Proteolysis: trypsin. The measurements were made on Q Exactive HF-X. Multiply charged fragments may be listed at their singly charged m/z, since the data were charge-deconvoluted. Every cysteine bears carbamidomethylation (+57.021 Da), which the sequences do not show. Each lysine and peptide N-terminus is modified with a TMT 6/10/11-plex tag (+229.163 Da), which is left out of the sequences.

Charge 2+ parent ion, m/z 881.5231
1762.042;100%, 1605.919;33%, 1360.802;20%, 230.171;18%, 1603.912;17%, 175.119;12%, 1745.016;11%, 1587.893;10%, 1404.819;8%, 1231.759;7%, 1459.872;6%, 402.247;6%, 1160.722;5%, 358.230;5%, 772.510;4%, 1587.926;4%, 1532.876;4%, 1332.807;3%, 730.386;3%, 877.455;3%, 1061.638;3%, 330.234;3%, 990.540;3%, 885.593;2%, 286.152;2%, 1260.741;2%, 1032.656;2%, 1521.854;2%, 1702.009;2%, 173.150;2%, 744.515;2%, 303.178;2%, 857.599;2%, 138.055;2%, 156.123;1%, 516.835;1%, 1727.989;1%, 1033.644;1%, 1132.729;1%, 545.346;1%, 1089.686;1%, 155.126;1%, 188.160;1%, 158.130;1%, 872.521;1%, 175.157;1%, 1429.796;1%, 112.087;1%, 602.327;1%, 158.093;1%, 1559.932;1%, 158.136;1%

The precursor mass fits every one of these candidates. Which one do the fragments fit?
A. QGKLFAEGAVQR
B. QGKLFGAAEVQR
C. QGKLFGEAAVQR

Which one? B, QGKLFGAAEVQR. Looking at matched b and y ions, we get 14 for A, 19 for B and 16 for C.

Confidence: 0.99
Labelled peaks: prec (1762.042) | b9 (1360.802) | intact tag (230.171) | y1 (175.119) | y11 (1404.819) | b8 (1231.759) | b10 (1459.872) | y3 (402.247) | b7 (1160.722) | b1 (358.230) | b3 (772.510) | b11 (1587.926) | a9 (1332.807) | y7 (730.386) | y8 (877.455) | a1 (330.234) | y9 (990.540) | b4 (885.593) | y2-17 (286.152) | b5 (1032.656) | a3 (744.515) | y2 (303.178) | a4 (857.599) | a7 (1132.729) | b6^2 (545.346) | b6 (1089.686) | prec-18^2 (872.521) | R-17 immonium (112.087) | y5 (602.327) | y1-17 (158.093) | a11 (1559.932)